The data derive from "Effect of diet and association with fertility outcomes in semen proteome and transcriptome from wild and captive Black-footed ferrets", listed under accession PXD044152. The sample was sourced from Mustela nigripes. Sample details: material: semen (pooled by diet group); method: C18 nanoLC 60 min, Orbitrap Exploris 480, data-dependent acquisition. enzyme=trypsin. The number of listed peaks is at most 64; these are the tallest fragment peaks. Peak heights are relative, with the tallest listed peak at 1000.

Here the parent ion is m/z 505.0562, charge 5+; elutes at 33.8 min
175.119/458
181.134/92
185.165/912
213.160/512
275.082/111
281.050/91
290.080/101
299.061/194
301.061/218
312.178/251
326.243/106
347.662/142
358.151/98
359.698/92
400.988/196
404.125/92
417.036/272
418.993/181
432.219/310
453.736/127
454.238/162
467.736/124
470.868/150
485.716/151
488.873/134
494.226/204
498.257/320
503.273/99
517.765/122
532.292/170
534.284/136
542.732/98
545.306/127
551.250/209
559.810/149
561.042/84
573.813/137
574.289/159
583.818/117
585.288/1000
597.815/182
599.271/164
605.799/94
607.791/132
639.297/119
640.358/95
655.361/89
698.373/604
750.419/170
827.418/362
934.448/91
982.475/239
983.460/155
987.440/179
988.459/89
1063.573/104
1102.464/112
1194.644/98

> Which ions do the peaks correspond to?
[(585.288, "y4"), (185.165, "a2"), (698.373, "y5"), (213.160, "b2"), (175.119, "y1"), (827.418, "y6"), (498.257, "y3"), (312.178, "y2"), (551.250, "y8 2+"), (494.226, "y7 2+"), (597.815, "b10 2+"), (987.440, "y7"), (532.292, "b9 2+"), (599.271, "y9-NH3 2+"), (485.716, "y7-NH3 2+"), (607.791, "y9 2+"), (275.082, "NC[+57.0215] internal"), (326.243, "b3"), (1063.573, "b9"), (290.080, "C[+57.0215]E internal"), (542.732, "y8-NH3 2+"), (404.125, "NC[+57.0215]E internal")]

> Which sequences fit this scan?
LVLVHEKEDMILNC[+57.0215]ELSWHR, probability 90%

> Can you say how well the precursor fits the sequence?
The calculated m/z is 505.0596, so the error is -6.8 ppm.

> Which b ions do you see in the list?
b2, b3, b9 and b10.

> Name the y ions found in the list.
y1, y2, y3, y4, y5, y6, y7, y8 and y9.

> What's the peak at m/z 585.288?
The m/z 585.288 peak is y4, meaning the last 4 residues (SWHR), charge 1+.